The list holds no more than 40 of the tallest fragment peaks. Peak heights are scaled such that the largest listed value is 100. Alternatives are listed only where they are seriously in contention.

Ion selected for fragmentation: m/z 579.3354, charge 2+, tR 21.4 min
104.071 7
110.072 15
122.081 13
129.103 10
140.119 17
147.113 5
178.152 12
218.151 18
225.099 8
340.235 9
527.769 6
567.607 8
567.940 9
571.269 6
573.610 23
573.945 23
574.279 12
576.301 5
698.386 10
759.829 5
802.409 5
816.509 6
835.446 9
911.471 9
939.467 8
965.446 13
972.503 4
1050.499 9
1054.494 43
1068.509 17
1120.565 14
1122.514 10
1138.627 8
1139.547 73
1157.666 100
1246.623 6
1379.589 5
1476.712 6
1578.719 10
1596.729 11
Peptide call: [Acetyl]-AEVEQKKKR (prob. 55%); alternatively AQRANASRRK (prob. 15%); alternatively anything else (prob. 30%)
Precursor neutral mass: 1156.656 Da
Annotation, assuming the first:
816.51 → y6
1157.67 → prec

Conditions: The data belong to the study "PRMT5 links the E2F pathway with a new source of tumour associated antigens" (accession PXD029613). The sample derives from Homo sapiens. Sample conditions: strain: HCT116; material: colon cancer cells. No enzymatic digestion preceded the measurement of these peptides. Analysis was carried out on Orbitrap Fusion Lumos.